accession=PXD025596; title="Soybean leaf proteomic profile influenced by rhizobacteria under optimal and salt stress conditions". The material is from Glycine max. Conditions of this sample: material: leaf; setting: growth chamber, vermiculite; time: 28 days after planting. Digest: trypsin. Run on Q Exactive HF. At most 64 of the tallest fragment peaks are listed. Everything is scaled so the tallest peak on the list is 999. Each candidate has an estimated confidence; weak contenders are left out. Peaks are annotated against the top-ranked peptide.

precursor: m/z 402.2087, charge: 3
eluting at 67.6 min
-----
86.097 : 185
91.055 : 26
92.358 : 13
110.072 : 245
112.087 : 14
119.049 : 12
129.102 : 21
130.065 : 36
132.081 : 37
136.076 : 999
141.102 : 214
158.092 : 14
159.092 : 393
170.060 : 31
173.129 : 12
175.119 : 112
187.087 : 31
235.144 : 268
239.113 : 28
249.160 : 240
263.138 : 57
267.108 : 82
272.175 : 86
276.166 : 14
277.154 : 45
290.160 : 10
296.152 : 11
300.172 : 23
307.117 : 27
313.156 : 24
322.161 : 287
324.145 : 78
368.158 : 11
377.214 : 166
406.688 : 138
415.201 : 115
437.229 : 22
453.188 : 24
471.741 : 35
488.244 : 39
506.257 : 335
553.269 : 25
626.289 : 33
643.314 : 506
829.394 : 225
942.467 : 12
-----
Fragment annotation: 175.119 y1, 276.166 y2, 377.214 y3, 506.257 y4, 643.314 y5, 322.161 y5^2, 829.394 y6, 415.201 y6^2, 471.741 y7^2, 553.269 y8^2, 263.138 b2, 158.092 y1-NH3, 488.244 y4-H2O, 626.289 y5-NH3, 313.156 y5-H2O^2, 406.688 y6-NH3^2, 235.144 a2, 239.113 HE-CO internal, 249.160 YL-CO internal, 267.108 HE internal, 272.175 LW-CO internal, 277.154 YL internal, 296.152 WH-CO internal, 300.172 LW internal, 324.145 WH internal, 368.158 HET internal, 437.229 LWH internal, 453.188 WHE internal, 86.097 imm(L/I), 110.072 imm(H), 112.087 imm(R-NH3), 136.076 imm(Y), 159.092 imm(W)
Rank 1: VYLWHETTR (99%)
Mods: none | Molecular formula: C56H81N15O15 | Theoretical neutral mass: 1203.6037 Da | Error: +0.5 ppm | Organism: Glycine max | Residues whose order the peaks leave open: none